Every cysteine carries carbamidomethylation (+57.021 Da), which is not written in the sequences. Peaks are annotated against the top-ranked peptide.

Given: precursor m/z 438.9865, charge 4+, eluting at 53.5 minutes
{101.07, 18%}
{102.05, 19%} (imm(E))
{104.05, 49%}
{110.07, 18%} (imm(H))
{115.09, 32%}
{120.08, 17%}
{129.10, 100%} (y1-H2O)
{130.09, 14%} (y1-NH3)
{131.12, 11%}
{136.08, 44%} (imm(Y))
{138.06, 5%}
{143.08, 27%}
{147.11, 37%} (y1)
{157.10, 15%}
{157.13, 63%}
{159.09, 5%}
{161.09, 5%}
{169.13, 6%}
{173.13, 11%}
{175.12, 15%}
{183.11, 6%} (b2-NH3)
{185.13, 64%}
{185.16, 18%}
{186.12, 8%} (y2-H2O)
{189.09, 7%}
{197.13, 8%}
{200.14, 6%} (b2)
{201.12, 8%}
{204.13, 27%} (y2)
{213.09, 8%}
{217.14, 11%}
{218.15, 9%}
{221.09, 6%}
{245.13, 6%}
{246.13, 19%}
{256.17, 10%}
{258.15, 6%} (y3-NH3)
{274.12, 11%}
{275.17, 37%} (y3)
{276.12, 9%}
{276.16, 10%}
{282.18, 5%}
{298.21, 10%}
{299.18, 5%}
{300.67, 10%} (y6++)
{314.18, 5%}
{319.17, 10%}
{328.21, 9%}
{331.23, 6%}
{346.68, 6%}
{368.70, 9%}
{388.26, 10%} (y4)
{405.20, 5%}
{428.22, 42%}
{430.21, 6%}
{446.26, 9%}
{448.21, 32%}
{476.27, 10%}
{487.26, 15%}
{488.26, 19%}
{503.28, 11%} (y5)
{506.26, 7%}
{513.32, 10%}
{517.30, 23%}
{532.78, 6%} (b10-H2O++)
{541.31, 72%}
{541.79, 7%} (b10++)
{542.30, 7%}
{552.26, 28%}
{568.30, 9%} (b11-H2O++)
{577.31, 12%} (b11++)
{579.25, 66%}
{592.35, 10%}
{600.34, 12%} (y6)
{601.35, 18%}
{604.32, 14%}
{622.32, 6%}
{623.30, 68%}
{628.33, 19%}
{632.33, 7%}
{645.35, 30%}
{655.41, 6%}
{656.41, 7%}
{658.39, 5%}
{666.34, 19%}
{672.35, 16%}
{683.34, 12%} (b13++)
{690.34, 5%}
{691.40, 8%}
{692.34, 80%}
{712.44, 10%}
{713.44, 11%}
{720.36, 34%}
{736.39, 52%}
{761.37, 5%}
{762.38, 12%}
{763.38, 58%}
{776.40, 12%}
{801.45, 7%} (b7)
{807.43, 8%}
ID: KALYEPVHGSAPDIAGK [secure]
Calculated monoisotopic mass: 1751.9206 Da; Bonds covered: 9 of 16; Observed mass: 1751.917 Da; Order not fixed by the main ion series: K1-A2, L3-V7, H8-S10
Looks chimeric with: RAAELMQADLAK (3+), giving 218.15 [y2], 331.23 [y3], 428.22 [b4], 446.26 [y4], 517.30 [y5], 541.31 [b5], 645.35 [y6], 672.35 [b6], 776.40 [y7]

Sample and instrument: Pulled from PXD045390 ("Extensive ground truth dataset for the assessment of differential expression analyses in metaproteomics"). The digest was prepared with trypsin. Instrument: Orbitrap Exploris 480, HCD.